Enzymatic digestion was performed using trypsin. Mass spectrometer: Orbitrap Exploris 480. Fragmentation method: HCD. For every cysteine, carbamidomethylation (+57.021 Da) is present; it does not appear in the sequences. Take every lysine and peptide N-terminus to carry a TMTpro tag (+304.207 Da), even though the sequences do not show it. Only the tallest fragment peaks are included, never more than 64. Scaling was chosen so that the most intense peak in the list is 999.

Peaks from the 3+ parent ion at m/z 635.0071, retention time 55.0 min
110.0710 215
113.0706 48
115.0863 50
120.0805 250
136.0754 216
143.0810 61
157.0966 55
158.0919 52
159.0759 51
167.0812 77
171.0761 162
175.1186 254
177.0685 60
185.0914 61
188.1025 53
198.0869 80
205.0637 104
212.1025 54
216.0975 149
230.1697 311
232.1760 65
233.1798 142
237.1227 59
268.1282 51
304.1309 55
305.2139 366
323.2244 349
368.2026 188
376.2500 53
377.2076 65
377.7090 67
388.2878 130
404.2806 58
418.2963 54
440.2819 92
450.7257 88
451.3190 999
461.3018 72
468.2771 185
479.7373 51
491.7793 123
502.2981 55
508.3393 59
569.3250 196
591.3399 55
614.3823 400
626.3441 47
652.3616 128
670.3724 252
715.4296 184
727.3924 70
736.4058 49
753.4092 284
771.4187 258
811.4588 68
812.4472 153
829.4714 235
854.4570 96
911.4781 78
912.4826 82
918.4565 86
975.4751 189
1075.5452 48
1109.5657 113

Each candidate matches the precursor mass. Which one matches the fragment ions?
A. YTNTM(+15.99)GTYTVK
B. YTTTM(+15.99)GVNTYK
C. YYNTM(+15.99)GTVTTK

Choice B, YTTTM(+15.99)GVNTYK.

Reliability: 99%
Matched peaks: imm(Y) (136.08), internal GV (157.10), internal M(+15.99)G-28 (177.07), internal NT-28 (188.10), internal NT-18 (198.09), internal M(+15.99)G (205.06), internal NT (216.10), internal M(+15.99)GV (304.13), tag ion (305.21), a1 (440.28), y1 (451.32), b1 (468.28), b2 (569.33), y2 (614.38), b3-18 (652.36), b3 (670.37), y3 (715.43), b4-18 (753.41), b4 (771.42), y4-18 (811.46), y4-17 (812.45), y4 (829.47), b5-64 (854.46), b6-64 (911.48), b6-64 iso1 (912.48), b5 (918.46), b6 (975.48)